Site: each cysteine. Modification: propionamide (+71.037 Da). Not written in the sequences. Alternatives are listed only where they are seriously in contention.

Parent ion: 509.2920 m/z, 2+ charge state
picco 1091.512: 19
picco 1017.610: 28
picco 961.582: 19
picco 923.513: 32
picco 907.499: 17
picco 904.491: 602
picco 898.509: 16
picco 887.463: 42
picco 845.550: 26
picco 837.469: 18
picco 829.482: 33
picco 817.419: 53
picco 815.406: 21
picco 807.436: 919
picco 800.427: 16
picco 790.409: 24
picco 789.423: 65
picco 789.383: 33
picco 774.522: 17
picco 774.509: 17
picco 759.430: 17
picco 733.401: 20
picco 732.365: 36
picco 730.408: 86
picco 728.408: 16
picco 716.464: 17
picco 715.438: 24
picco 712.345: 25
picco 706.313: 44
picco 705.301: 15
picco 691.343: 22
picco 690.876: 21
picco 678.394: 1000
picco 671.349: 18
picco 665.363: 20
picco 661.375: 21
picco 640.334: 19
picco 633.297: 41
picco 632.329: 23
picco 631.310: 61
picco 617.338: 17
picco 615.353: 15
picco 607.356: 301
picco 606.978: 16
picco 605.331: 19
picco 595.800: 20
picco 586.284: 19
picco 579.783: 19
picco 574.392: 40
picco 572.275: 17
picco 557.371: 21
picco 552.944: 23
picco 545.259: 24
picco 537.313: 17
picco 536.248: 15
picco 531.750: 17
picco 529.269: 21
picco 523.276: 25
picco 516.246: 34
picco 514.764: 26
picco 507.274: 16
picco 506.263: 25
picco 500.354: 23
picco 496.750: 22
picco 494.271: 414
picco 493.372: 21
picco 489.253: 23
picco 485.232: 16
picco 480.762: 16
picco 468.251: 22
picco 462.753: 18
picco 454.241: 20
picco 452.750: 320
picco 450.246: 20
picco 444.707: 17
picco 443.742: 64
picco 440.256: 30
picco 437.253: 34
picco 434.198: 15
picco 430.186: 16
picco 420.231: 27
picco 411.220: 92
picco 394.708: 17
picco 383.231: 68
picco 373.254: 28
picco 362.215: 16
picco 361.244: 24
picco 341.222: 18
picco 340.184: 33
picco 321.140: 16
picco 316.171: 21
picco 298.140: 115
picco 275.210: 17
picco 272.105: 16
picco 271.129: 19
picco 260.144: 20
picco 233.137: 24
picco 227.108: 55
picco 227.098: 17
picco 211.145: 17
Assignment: IPEALGYVR (99%)
Modifications: none | Elemental formula: C47H76N12O13 | Bond coverage: 6 of 8 | From protein: Tetratricopeptide repeat protein 7B (TTC7B, Q86TV6) | Species: Homo sapiens | Observed mass: 1016.569 Da | Order not shown by the fragments: Y7-R9
Fragment assignments: {"211.145": "b2", "298.140": "int(PEA)", "340.184": "b3", "383.231": "a4", "411.220": "b4", "420.231": "y3-17", "437.253": "y3", "443.742": "y8-18^2+", "452.750": "y8^2+", "494.271": "y4", "607.356": "y5", "631.310": "int(PEALGY)", "661.375": "y6-17", "678.394": "y6", "789.423": "y7-18", "790.409": "y7-17", "807.436": "y7", "887.463": "y8-17", "904.491": "y8"}

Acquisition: The sample was prepared from Homo sapiens. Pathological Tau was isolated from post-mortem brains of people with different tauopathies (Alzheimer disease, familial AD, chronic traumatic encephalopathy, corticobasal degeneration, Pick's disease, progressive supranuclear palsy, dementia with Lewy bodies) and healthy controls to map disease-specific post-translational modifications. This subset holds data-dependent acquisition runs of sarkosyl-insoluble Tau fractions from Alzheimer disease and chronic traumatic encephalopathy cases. The sample: material: cerebral cortex; clinical group: Alzheimer disease; extract: sarkosyl-insoluble fraction. Protein digestion was performed with trypsin. The instrument was timsTOF Pro.